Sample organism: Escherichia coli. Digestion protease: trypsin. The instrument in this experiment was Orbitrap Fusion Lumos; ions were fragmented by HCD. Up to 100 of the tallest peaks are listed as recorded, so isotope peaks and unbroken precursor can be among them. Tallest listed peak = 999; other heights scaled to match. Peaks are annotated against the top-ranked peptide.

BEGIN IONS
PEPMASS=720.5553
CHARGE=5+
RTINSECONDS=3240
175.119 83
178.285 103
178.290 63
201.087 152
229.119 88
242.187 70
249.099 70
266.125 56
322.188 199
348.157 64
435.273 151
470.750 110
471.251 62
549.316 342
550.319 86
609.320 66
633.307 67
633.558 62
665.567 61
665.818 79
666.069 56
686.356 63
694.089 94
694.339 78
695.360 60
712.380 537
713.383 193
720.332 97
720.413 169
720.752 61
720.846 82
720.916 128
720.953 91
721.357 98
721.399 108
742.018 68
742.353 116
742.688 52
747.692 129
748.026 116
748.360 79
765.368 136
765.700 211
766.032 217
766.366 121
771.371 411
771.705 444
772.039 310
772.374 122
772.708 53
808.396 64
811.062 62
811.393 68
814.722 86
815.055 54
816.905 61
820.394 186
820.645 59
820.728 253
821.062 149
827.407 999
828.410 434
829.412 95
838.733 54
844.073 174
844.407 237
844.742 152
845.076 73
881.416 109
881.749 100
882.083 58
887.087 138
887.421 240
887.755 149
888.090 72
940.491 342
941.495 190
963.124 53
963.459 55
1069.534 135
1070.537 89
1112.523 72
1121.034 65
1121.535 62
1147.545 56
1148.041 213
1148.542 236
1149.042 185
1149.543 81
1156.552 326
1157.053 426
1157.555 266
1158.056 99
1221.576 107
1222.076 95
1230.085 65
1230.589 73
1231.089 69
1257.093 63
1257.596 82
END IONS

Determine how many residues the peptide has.
It has 32 residues.

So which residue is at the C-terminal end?
Arginine (R)

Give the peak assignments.
175.119 y1, 201.087 internal AE, 229.119 internal EV, 249.099 b2-NH3, 266.125 b2, 322.188 y2, 348.157 internal FAE, 435.273 y3, 470.750 y7 2+, 471.251 y7 2+ M+1, 549.316 y4, 550.319 y4 M+1, 609.320 b11 2+, 686.356 b13-H2O 2+, 695.360 b13 2+, 712.380 y5, 713.383 y5 M+1, 747.692 b21 3+, 748.026 b21 3+ M+1, 748.360 b21 3+ M+2, 771.371 b22 3+, 771.705 b22 3+ M+1, 772.039 b22 3+ M+2, 772.374 b22 3+ M+3, 808.396 b15-NH3 2+, 816.905 b15 2+, 820.394 b23 3+, 820.728 b23 3+ M+1, 821.062 b23 3+ M+2, 827.407 y6, 828.410 y6 M+1, 829.412 y6 M+2, 844.073 b24 3+, 844.407 b24 3+ M+1, 844.742 b24 3+ M+2, 845.076 b24 3+ M+3, 887.087 b25 3+, 887.421 b25 3+ M+1, 887.755 b25 3+ M+2, 888.090 b25 3+ M+3, 940.491 y7, 941.495 y7 M+1, 963.124 b27 3+, 963.459 b27 3+ M+1, 1069.534 y8, 1070.537 y8 M+1, 1112.523 b21-NH3 2+, 1121.034 b21 2+, 1121.535 b21 2+ M+1, 1147.545 b22-H2O 2+, 1148.041 b22-NH3 2+, 1148.542 b22-NH3 2+ M+1, 1149.042 b22-NH3 2+ M+2, 1149.543 b22-NH3 2+ M+3, 1156.552 b22 2+, 1157.053 b22 2+ M+1, 1157.555 b22 2+ M+2, 1158.056 b22 2+ M+3, 1221.576 b23-NH3 2+, 1222.076 b23-NH3 2+ M+1, 1230.085 b23 2+, 1230.589 b23 2+ M+1, 1231.089 b23 2+ M+2, 1257.093 b24-NH3 2+, 1257.596 b24-NH3 2+ M+1

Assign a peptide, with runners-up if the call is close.
QHPDKAQEVLATANEVADHADAFAELDYNIFR [99%]

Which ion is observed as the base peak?
m/z 827.407 is assigned as y6, that is, the last 6 residues (DYNIFR), charge 1+.